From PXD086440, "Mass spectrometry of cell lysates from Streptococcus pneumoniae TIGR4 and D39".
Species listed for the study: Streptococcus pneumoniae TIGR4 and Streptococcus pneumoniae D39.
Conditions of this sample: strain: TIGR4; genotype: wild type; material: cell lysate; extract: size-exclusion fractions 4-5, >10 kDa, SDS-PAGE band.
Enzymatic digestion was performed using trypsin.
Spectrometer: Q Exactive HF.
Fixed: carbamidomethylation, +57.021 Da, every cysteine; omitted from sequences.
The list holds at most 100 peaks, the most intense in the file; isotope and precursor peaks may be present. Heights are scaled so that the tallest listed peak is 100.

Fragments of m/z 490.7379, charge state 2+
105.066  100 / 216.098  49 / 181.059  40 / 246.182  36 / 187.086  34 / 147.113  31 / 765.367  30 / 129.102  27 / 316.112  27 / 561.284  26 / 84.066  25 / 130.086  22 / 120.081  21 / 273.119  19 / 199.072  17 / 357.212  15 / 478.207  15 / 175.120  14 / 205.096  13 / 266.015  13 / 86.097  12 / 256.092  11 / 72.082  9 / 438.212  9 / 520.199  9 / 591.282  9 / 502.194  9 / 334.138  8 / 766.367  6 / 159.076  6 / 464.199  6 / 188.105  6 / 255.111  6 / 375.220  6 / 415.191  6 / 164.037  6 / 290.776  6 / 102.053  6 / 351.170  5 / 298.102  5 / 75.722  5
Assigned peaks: y1 +K = 147.113, y2 +V = 246.182, y3 +E = 375.220, y5 +GE = 561.284, y7 +GF = 765.367, b2 +SQ = 216.098, b3 +G = 273.119, y1-H2O = 129.102, y1-NH3 = 130.086, y3-H2O = 357.212, y8-H2O++ = 438.212, b2-NH3 = 199.072, b3-H2O = 255.111, b3-NH3 = 256.092, a2 = 188.105, internal GF = 205.096, internal GEE-H2O = 298.102, internal GEE = 316.112, internal FGE = 334.138, imm. V = 72.082, imm. E = 102.053, imm. F = 120.081, y7 M+1 = 766.367
Assignment: SQGFGEEVK
ID confidence: 0.99
Next best: none in contention
Modifications: none; Chemical formula: C42H65N11O16; Precursor error: +0.2 ppm; Matched intensity: 56%; Cleavages seen: 6 of 8; Order taken from the database: S1-Q2, G5-E6